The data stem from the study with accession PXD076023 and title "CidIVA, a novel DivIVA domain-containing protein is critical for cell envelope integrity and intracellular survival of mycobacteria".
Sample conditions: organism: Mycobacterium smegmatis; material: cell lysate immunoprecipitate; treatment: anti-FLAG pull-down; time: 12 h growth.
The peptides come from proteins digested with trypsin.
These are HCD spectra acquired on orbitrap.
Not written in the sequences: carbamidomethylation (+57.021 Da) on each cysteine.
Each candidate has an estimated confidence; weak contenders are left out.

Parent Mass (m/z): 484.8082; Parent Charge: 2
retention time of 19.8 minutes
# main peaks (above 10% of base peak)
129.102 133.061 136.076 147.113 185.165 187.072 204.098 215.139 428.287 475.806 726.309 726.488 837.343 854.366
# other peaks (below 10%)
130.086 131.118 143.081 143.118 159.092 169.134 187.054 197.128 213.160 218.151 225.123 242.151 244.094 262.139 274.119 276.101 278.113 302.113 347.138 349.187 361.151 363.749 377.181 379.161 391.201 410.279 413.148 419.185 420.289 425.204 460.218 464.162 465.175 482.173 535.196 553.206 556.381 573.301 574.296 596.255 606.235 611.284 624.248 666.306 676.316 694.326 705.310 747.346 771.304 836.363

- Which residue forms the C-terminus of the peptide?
  K, that is, lysine.

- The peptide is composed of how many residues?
  Its length is 9 residues.

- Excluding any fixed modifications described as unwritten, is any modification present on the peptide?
  No, none.

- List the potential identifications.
  ELGLKPIAK (0.99)

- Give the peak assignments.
  y1-H2O (129.10); y1-NH3 (130.09); y1 (147.11); a2 (215.14); y2 (218.15); b2-H2O (225.12); y7++ (363.75); y4-H2O (410.28); y8++ (420.29); y4 (428.29); precursor-H2O++ (475.81); y5 (556.38); y7 (726.49)
Probably co-isolated: IQDWYDK (2+, m/z 484.23): b2 (242.15); y2 (262.14); y3 (425.20); y4 (611.28); y5 (726.31); y6 (854.37)